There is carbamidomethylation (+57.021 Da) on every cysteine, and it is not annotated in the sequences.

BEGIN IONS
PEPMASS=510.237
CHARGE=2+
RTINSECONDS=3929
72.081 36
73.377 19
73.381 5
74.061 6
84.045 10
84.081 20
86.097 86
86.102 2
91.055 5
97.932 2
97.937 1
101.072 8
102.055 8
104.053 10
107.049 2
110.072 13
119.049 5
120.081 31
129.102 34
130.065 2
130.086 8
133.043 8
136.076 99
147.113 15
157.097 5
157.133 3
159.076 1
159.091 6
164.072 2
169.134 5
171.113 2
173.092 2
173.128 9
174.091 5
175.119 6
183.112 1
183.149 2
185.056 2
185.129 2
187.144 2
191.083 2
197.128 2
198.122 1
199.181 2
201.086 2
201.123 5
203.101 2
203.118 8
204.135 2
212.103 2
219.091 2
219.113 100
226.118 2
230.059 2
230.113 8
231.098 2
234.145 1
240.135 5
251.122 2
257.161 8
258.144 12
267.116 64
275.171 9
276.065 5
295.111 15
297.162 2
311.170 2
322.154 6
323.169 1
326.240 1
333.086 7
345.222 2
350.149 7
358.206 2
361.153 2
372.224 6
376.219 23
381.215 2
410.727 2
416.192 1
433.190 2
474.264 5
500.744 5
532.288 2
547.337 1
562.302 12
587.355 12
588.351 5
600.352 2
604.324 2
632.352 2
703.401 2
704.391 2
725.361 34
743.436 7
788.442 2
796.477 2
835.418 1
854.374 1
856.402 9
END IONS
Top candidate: YMYWTQK
Posterior probability: 99%
Other candidates: n/a
Formula: C49H66N10O12S
Share of listed intensity explained: 44%
Protein match: Fumarylacetoacetase (NEMVEDRAFT_v1g241460, A7RY01)
Position in protein: 321-327
Taxon: Nematostella vectensis
Measured neutral mass: 1018.459 Da
Fragment ions: 147.113 y1, 275.171 y2, 376.219 y3, 562.302 y4, 725.361 y5, 856.402 y6, 295.111 b2, 129.102 y1-18, 130.086 y1-17, 257.161 y2-18, 258.144 y2-17, 358.206 y3-18, 267.116 a2, 416.192 int WTQ, 74.061 imm. T, 84.045 imm. Q-17, 84.081 imm. K-17, 101.072 imm. Q, 104.053 imm. M, 136.076 imm. Y, 159.091 imm. W

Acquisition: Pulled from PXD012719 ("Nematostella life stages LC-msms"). The sample originates from Nematostella vectensis. Digestion of the proteins employed trypsin. Setup: Q Exactive, HCD.